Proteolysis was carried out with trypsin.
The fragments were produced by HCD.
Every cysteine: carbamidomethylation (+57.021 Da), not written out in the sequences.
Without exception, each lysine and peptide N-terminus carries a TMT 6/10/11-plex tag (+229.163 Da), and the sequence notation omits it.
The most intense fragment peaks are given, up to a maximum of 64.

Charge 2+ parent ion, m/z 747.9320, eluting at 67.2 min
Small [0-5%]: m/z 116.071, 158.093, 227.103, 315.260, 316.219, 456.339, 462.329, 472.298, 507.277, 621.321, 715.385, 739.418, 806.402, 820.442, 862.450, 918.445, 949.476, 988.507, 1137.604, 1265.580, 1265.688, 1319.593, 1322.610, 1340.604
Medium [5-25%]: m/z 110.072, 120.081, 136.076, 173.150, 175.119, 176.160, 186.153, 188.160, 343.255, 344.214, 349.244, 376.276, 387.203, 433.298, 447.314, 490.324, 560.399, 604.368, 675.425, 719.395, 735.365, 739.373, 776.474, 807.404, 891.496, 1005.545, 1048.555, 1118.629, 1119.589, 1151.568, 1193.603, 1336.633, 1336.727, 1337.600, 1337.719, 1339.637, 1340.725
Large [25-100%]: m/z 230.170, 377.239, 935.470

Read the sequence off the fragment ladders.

In neutral form, the 2+ precursor at m/z 747.9320 has a mass of 1493.849 Da.

y ladder from the C-terminus, baseline water + proton = 19.018:
y1 376.276: +357.258 = K(+229.16)
y2 447.314: +71.038 = A
y3 560.399: +113.085 = L/I
y4 675.425: +115.026 = D
y5 776.474: +101.049 = T
y6 891.496: +115.022 = D
y7 1005.545: +114.049 = N
y8 1118.629: +113.084 = L/I
Between the last y ion and the whole peptide (MH+): 376.23 = F with the terminal +229.16

The b-ion series, read from the N-terminus, with a start of 1.007 (one proton):
b1 377.239: +376.232 = F with the terminal +229.16
b2 490.324: +113.085 = L/I
b3 604.368: +114.044 = N
b4 719.395: +115.027 = D
b5 820.442: +101.047 = T
b6 935.470: +115.028 = D
b7 1048.555: +113.085 = L/I
b8 1119.589: +71.034 = A
What remains between the final b ion and the whole peptide (MH+, less water)? 357.26 = K(+229.16)

The matched peptide reads FLNDTDIAK and has a calculated mass of 1493.850 Da. The steps do not tell L from I, so the letters chosen there are not shown by the ladders.

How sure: 0.99
Fragment ions:
376.276 y1
447.314 y2
560.399 y3
675.425 y4
776.474 y5
891.496 y6
1005.545 y7
1118.629 y8
377.239 b1
490.324 b2
604.368 b3
719.395 b4
820.442 b5
935.470 b6
1048.555 b7
1119.589 b8
918.445 b6-NH3
349.244 a1
462.329 a2
739.418 p-NH3(2+)
120.081 Imm-F
230.170 intact tag